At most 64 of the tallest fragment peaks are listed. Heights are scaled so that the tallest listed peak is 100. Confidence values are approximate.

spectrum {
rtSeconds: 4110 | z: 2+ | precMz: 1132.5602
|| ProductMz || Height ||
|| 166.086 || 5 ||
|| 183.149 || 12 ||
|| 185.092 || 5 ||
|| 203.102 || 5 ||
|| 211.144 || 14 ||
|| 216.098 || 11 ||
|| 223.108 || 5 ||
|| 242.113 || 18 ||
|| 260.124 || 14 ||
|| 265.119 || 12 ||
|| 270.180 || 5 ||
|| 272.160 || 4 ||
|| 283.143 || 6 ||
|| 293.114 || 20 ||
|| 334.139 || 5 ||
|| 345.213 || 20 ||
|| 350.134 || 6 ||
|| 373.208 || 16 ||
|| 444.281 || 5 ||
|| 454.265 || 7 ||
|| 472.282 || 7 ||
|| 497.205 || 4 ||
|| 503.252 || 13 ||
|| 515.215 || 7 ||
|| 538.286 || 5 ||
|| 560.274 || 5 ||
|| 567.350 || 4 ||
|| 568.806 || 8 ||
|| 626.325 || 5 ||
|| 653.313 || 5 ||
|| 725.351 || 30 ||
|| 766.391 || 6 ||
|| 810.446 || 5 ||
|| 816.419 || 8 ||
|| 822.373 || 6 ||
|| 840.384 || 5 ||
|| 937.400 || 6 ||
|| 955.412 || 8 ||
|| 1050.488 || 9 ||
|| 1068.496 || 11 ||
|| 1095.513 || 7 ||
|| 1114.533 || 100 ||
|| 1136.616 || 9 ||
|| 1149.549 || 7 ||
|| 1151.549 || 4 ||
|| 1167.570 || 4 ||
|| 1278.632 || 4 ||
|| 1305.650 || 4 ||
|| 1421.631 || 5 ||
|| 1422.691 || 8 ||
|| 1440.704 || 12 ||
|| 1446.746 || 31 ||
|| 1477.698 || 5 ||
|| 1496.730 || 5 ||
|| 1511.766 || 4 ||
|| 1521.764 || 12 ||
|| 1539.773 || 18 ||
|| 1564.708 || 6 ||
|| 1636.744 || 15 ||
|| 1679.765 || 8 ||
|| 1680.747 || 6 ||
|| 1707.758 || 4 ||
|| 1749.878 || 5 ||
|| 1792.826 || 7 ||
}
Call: TTGIVLDSGDGVSHTVPIYEGF
Conf.: firm
Mods: none
Monoisotopic mass: 2263.1008 Da
Share of listed intensity explained: 46%
Backbone bonds with an ion: 14 of 21
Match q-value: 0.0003
From protein: Actin, indirect flight muscle (Act88F, P83967)
Cleavage: one end was not made by the enzyme
Residues whose order the peaks leave open: G9-D10, G11-V12, S13-T15, P17-I18, Y19-E20
Assigned peaks:
ion	m/z
y6	725.351
a4	345.213
b3-18	242.113
b16	1539.773
b4	373.208
b3	260.124
internal-PIYE	503.252
b16-18	1521.764
b15	1440.704
y16	1679.765
b15-18	1422.691
b5	472.282
y17	1792.826
b5-18	454.265
y10	1149.549
y4	515.215
y15	1564.708
internal-YEG	350.134
y14	1477.698
internal-PIYEG	560.274
y16^2+	840.384
y1	166.086
internal-GIV	270.180
b18	1749.878
y3-18	334.139
b2	203.102
y2	223.108
b2-18	185.092
a5	444.281
y12	1305.650
internal-TGI	272.160
a16	1511.766
b6-18	567.350
y4-18	497.205

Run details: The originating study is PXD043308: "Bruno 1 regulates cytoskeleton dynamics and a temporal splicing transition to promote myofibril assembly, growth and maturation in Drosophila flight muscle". Taxon: Drosophila melanogaster. Sample details: material: flight muscle. Proteins were subjected to digestion with trypsin. For these measurements the instrument was Q Exactive HF and fragmentation was done by HCD.